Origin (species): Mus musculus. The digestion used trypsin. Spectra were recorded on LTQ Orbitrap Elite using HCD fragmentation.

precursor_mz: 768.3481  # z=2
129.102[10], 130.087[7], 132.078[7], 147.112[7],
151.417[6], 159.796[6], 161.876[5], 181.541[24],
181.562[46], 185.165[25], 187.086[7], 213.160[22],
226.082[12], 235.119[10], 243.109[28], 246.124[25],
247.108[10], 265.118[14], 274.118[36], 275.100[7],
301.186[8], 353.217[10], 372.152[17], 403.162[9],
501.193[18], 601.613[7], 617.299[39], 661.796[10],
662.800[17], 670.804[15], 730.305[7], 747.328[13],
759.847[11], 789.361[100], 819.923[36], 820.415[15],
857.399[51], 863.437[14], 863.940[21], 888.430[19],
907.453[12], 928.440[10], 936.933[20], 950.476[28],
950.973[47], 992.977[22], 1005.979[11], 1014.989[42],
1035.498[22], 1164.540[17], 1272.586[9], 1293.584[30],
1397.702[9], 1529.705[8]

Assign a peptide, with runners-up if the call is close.
- NQEEFVPDSDDIK (99%)

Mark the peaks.
129.102 y1-H2O+; 130.087 y1-NH3+; 147.112 y1+; 226.082 b2-NH3+; 243.109 b2+; 372.152 b3+; 501.193 b4+; 730.305 b6-NH3+; 747.328 b6+; 789.361 y7+; 888.430 y8+; 1035.498 y9+; 1164.540 y10+; 1293.584 y11+

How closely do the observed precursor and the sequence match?
The calculated m/z equals 768.3466; accordingly, the error equals +1.9 ppm.